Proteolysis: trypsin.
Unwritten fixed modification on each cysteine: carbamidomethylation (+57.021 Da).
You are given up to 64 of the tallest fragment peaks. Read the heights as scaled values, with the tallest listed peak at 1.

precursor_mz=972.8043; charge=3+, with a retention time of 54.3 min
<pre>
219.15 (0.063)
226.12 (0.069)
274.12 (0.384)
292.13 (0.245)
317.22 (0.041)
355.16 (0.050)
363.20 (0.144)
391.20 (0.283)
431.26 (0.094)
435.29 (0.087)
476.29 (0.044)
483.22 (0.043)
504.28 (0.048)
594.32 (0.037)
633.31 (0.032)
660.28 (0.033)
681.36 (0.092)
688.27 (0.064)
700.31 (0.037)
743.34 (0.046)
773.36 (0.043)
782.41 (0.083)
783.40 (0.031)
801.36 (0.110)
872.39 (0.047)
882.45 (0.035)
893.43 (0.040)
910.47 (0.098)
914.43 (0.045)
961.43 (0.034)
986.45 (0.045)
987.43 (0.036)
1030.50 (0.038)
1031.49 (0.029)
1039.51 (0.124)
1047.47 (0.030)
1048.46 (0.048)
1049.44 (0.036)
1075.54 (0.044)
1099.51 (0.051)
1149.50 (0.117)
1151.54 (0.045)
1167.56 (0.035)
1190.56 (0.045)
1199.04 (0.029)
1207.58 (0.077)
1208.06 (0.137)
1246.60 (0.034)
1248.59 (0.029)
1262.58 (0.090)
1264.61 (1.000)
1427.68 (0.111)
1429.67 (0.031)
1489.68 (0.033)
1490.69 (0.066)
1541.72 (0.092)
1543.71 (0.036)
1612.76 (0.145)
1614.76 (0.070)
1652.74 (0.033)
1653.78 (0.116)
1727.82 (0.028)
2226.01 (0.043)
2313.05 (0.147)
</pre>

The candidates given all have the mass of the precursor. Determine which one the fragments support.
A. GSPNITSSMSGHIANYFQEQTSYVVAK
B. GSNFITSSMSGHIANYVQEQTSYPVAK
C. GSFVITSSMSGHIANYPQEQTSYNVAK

GSFVITSSMSGHIANYPQEQTSYNVAK (C). b and y ions that find a matching peak: 1 for A, 1 for B and 15 for C.

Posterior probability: 99%
Peaks accounted for:
m/z 317.22: y3
m/z 431.26: y4
m/z 594.32: y5
m/z 681.36: y6
m/z 782.41: y7
m/z 910.47: y8
m/z 1039.51: y9
m/z 1167.56: y10
m/z 1264.61: y11
m/z 1427.68: y12
m/z 1541.72: y13
m/z 1612.76: y14
m/z 292.13: b3
m/z 391.20: b4
m/z 504.28: b5
m/z 893.43: y8-NH3
m/z 1246.60: y11-H2O
m/z 274.12: b3-H2O
m/z 363.20: a4
m/z 226.12: int PQ
m/z 355.16: int PQE
m/z 483.22: int PQEQ